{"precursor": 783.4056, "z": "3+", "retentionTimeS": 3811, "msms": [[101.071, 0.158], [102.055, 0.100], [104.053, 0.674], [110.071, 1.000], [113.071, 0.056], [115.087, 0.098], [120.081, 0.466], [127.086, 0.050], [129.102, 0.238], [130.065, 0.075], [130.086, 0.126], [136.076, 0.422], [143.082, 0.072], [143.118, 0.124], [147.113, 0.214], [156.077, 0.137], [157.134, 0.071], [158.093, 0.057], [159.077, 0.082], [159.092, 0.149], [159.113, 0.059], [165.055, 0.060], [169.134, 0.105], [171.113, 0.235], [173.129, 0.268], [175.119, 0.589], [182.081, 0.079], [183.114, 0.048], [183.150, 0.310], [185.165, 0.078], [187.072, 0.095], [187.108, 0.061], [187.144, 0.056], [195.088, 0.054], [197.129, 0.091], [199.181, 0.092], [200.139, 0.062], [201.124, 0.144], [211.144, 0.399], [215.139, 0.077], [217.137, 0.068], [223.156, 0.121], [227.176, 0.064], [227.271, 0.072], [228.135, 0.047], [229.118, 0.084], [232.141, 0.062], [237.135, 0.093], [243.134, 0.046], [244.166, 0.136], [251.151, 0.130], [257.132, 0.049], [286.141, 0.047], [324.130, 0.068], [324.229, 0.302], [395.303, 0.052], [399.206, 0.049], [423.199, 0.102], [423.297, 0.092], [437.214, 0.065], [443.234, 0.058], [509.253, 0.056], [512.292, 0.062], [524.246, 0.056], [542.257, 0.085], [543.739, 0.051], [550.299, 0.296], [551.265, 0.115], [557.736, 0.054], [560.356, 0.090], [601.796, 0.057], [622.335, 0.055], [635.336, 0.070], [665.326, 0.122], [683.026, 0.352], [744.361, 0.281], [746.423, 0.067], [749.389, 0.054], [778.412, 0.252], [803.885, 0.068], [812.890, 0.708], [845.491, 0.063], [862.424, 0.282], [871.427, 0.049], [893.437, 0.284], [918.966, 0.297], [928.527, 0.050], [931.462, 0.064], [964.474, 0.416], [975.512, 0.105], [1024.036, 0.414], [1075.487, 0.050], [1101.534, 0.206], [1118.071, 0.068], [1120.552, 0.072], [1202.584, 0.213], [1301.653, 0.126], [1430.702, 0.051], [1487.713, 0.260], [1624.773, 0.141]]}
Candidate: IGMPLLVHGEVTHADIDIFDR (prob. 85%); alternatively LGMPLLVHGEVTHADIDIFDR (prob. 15%)
Molecular formula: C105H166N28O31S | Precursor mass error: -1.9 ppm | Cleavages seen: 19 of 20 | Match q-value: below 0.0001 | Observed mass: 2347.195 Da
Peak assignments (first sequence): 175.119 y1; 437.214 y3; 550.299 y4; 665.326 y5; 778.412 y6; 893.437 y7; 964.474 y8; 1101.534 y9; 551.265 y9^2+; 1202.584 y10; 601.796 y10^2+; 1301.653 y11; 1430.702 y12; 1487.713 y13; 744.361 y13^2+; 1624.773 y14; 812.890 y14^2+; 862.424 y15^2+; 918.966 y16^2+; 975.512 y17^2+; 1024.036 y18^2+; 683.026 y18^3+; 1118.071 y20^2+; 171.113 b2; 399.206 b4; 512.292 b5; 158.093 y1-NH3; 803.885 y14-H2O^2+; 143.118 a2; 159.077 internal GE-CO; 173.129 internal VT-CO; 183.114 internal VT-H2O; 183.150 internal PL-CO; 187.072 internal GE; 195.088 internal HG; 199.181 internal LL-CO; 201.124 internal VT; 211.144 internal PL; 227.176 internal LL; 229.118 internal EV; 237.135 internal VH; 286.141 internal GEV; 324.130 internal HGE; 324.229 internal PLL; 423.199 internal VHGE; 423.297 internal PLLV; 560.356 internal PLLVH; 102.055 imm. E; 104.053 imm. M; 110.071 imm. H; 120.081 imm. F

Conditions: Enzymatic digestion was performed using trypsin. Which fragmentation method? HCD.